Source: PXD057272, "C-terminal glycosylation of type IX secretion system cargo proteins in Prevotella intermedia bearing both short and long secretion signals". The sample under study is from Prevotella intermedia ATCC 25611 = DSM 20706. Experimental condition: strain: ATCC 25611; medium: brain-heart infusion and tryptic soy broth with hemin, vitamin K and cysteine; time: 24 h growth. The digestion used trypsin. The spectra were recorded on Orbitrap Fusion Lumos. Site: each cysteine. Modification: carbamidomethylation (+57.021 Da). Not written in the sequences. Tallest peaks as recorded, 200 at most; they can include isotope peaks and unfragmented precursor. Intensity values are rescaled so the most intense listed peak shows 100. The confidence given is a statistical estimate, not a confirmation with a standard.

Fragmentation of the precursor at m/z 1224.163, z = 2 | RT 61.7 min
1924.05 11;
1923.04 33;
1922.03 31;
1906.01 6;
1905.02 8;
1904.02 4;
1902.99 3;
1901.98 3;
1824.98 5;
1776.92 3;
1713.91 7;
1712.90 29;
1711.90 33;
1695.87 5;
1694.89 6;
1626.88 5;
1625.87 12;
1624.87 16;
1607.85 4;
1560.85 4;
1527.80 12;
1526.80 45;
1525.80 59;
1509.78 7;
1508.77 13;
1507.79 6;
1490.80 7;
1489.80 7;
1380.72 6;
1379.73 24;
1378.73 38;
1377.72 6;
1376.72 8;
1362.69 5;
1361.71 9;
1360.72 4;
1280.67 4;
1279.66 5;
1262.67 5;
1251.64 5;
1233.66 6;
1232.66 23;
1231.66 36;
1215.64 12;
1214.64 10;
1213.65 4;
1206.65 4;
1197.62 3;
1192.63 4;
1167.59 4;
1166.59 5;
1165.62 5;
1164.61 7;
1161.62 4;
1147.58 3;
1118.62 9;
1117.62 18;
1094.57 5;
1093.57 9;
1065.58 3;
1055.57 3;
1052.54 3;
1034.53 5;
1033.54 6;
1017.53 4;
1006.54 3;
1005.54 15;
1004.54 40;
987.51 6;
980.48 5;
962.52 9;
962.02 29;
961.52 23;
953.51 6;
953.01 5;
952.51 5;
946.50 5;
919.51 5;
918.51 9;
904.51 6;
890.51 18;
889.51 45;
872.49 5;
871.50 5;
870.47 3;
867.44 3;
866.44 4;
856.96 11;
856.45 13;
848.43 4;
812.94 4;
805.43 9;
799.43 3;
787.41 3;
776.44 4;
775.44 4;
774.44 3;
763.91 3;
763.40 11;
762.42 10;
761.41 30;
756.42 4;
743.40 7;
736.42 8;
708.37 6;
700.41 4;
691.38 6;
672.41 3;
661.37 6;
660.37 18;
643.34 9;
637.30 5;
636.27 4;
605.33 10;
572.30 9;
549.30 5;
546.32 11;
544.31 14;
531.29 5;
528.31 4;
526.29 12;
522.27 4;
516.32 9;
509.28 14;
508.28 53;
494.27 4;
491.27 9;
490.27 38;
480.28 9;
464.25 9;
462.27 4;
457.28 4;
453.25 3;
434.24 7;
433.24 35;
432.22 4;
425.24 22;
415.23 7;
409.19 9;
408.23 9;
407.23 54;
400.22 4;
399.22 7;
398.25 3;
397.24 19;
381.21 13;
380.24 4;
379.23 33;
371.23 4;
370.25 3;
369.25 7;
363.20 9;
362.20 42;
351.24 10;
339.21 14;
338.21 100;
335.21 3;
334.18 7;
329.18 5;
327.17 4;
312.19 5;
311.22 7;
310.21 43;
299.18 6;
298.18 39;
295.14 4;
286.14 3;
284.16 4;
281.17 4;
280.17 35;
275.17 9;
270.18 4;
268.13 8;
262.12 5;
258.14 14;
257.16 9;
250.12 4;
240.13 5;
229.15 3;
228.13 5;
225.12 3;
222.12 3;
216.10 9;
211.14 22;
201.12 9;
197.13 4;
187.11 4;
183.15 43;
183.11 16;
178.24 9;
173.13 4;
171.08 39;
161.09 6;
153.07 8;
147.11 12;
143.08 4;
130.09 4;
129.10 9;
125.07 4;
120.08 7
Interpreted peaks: 338.21 b(3); 1525.80 y(13); 407.23 b(4)-H2O; 508.28 b(5)-H2O; 1526.80 y(13) isotope; 889.51 y(8); 310.21 a(3); 183.15 internal PI-CO; 362.20 y(3); 1004.54 y(9); 298.18 internal PIS; 1378.73 y(12); 1231.66 y(11); 280.17 internal PIS-H2O; 433.24 y(4); 1711.90 y(15); 1923.04 y(17) isotope; 1922.03 y(17); 761.41 y(7); 962.02 y(17)++ isotope; 1712.90 y(15) isotope; 1379.73 y(12) isotope; 1232.66 y(11) isotope; 961.52 y(17)++; 211.14 internal PI; 425.24 b(4); 397.24 a(4); 1117.62 y(10); 890.51 y(8) isotope; 660.37 y(6); 1624.87 y(14); 183.11 internal IS-H2O; 1005.54 y(9) isotope; 258.14 y(2)-NH3; 339.21 b(3) isotope; 509.28 b(5)-H2O isotope; 544.31 internal PISVF; 1508.77 y(13)-NH3; 856.45 y(15)++; 1625.87 y(14) isotope; 526.29 b(5); 1527.80 y(13) 2nd isotope; 147.11 y(1); 1215.64 y(11)-NH3 isotope; 546.32 y(5); 856.96 y(15)++ isotope; 763.40 y(13)++; 1924.05 y(17) 2nd isotope; 605.33 b(6)-H2O; 1214.64 y(11)-NH3; 762.42 y(7) isotope; 409.19 internal FFN; 129.10 y(1)-H2O; 201.12 internal IS; 1361.71 y(12)-NH3; 257.16 y(2)-H2O; 363.20 y(3) isotope; 408.23 b(4)-H2O isotope; 962.52 y(17)++ 2nd isotope; 1118.62 y(10) isotope; 216.10 internal TN; 275.17 y(2); 643.34 y(6)-NH3; 736.42 b(7); 268.13 internal STP-H2O; 1905.02 y(17)-NH3; 120.08 imm(F); 1713.91 y(15) 2nd isotope; 399.22 internal ISTP; 311.22 a(3) isotope; 415.23 y(4)-H2O; 434.24 y(4) isotope; 1509.78 y(13)-NH3 isotope; 743.40 y(7)-H2O; 334.18 internal SVF; 661.37 y(6) isotope; 1380.72 y(12) 2nd isotope; 987.51 y(9)-NH3; 1906.01 y(17)-NH3 isotope; 299.18 internal PIS isotope; 1233.66 y(11) 2nd isotope; 691.38 internal PISVFF; 1694.89 y(15)-NH3; 904.51 b(9)-H2O; 1507.79 y(13)-H2O; 228.13 internal NI; 872.49 y(8)-NH3; 1626.88 y(14) 2nd isotope; 329.18 internal TNI; 312.19 internal TPI; 262.12 internal FN; 871.50 y(8)-H2O; 1824.98 y(16); 197.13 a(2); 812.94 y(14)++; 528.31 y(5)-H2O; 130.09 y(1)-NH3; 1904.02 y(17)-H2O; 457.28 internal KTNI; 1213.65 y(11)-H2O; 1607.85 y(14)-NH3; 173.13 internal IS-CO; 187.11 internal SV; 281.17 internal PIS-H2O isotope; 400.22 internal TNIA; 1360.72 y(12)-H2O; 522.27 internal FFNI; 295.14 internal FF; 286.14 internal STP; 1901.98 b(17); 763.91 y(13)++ isotope; 1902.99 b(17) isotope; 1055.57 y(19)++; 1006.54 y(9) 2nd isotope; 225.12 b(2); 398.25 a(4) isotope
Likeliest peptide: (pyro)-ELISTPISVFFNIDKTNIASQK
ID confidence: 75%